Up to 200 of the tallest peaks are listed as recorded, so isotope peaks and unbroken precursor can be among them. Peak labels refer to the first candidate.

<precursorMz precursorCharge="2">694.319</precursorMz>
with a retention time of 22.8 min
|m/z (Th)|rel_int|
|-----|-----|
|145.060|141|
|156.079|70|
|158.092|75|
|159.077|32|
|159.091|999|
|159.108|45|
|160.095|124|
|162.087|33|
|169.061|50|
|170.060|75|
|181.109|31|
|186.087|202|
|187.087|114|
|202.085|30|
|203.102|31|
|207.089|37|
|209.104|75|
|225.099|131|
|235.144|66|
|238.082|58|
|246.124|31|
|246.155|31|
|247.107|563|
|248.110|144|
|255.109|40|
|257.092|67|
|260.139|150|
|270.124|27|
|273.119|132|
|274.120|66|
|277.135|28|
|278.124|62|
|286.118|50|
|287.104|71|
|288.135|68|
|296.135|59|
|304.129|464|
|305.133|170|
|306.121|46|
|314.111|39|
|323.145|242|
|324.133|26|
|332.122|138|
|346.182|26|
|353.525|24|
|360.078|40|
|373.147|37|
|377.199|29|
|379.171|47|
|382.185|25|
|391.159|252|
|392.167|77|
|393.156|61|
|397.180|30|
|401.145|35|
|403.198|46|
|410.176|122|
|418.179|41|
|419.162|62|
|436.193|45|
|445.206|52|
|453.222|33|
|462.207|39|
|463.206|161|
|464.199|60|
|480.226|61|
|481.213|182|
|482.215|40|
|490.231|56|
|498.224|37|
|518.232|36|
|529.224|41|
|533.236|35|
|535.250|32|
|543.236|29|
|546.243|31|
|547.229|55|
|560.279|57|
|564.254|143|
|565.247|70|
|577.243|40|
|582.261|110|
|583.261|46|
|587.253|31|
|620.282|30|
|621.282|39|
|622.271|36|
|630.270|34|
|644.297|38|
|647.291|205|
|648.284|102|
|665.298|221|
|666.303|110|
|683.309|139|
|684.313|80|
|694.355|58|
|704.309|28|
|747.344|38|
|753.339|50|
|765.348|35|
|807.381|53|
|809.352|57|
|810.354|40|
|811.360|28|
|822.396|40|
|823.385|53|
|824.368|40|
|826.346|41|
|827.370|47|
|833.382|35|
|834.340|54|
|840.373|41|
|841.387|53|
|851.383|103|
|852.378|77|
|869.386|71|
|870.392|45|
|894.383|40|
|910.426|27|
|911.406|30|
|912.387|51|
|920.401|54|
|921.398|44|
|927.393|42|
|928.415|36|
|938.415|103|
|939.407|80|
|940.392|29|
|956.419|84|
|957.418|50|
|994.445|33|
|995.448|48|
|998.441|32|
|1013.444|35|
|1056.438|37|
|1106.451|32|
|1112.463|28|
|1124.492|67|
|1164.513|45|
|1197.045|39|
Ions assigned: none
Best candidate: unassigned
Observed mass: 1386.623 Da

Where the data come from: The proteins were cleaved with trypsin. Precursor fragmentation: HCD.